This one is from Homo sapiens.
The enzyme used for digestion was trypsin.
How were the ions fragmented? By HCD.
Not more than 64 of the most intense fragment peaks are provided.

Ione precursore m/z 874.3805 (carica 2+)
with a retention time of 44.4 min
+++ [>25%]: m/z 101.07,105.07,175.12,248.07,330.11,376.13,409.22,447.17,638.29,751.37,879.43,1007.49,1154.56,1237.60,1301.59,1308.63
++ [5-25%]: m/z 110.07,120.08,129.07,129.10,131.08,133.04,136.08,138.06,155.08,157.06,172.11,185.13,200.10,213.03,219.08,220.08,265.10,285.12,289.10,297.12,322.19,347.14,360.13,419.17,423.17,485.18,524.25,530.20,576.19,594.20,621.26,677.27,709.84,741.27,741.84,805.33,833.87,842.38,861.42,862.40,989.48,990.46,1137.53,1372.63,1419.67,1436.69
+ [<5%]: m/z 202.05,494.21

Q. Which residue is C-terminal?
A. R (arginine).

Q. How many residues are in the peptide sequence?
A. 14 residues long.

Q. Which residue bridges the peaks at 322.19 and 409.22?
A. They sit 87.03 apart, and that matches serine (S) (residue mass 87.03).

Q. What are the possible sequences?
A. SC[+57.0215]QAM[+15.9949]FQQINDSFR, probability 99%

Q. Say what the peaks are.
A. 101.07 -> immonium Q | 120.08 -> immonium F | 133.04 -> immonium C(cam) | 172.11 -> internal QA-CO | 175.12 -> y1 | 200.10 -> internal QA | 219.08 -> internal AM[+15.9949] | 220.08 -> a2 | 248.07 -> b2 | 289.10 -> internal C[+57.0215]Q | 322.19 -> y2 | 347.14 -> internal QAM[+15.9949] | 360.13 -> internal C[+57.0215]QA | 376.13 -> b3 | 409.22 -> y3 | 419.17 -> a4 | 423.17 -> internal M[+15.9949]FQ | 447.17 -> b4 | 494.21 -> internal QAM[+15.9949]F | 524.25 -> y4 | 530.20 -> b5-CH4SO | 576.19 -> b5-H2O | 594.20 -> b5 | 621.26 -> y5-NH3 | 638.29 -> y5 | 677.27 -> b6-CH4SO | 741.27 -> b6 | 741.84 -> y12-H2O++ | 751.37 -> y6 | 805.33 -> b7-CH4SO | 842.38 -> p-CH4SO++ | 861.42 -> y7-H2O | 862.40 -> y7-NH3 | 879.43 -> y7 | 989.48 -> y8-H2O | 990.46 -> y8-NH3 | 1007.49 -> y8 | 1137.53 -> y9-NH3 | 1154.56 -> y9 | 1237.60 -> y10-CH4SO | 1301.59 -> y10 | 1308.63 -> y11-CH4SO | 1372.63 -> y11 | 1436.69 -> y12-CH4SO